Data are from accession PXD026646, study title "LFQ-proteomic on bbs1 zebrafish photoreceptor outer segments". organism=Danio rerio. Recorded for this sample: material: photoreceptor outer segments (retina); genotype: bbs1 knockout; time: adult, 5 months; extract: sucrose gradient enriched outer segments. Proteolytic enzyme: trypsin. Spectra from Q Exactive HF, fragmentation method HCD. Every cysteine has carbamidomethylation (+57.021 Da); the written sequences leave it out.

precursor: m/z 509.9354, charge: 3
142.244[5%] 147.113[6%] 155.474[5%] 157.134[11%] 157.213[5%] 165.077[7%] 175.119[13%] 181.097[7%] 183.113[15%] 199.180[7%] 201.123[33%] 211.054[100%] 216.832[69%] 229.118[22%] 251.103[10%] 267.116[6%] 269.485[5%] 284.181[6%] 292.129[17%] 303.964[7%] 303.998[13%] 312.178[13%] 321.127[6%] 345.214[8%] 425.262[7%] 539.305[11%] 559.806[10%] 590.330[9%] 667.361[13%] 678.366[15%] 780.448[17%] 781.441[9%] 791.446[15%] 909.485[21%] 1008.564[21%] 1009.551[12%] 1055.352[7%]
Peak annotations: y(1) = 175.119; y(2) = 312.178; y(3) = 425.262; y(4) = 539.305; y(5) = 667.361; y(6) = 780.448; y(7) = 909.485; y(8) = 1008.564; b(2) = 229.118; y(9)-H2O²⁺ = 559.806; a(2) = 201.123
Peptide call: LDYQVELQNLHR, 99%
PTMs: none
Theoretical neutral mass: 1526.7841 Da
Matched intensity: 32%
Backbone bonds with an ion: 9 of 11
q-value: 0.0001
From protein: ATP synthase subunit b (atp5pb, Q5XJJ3)
Protein's organism: Danio rerio
Measured neutral mass: 1526.784 Da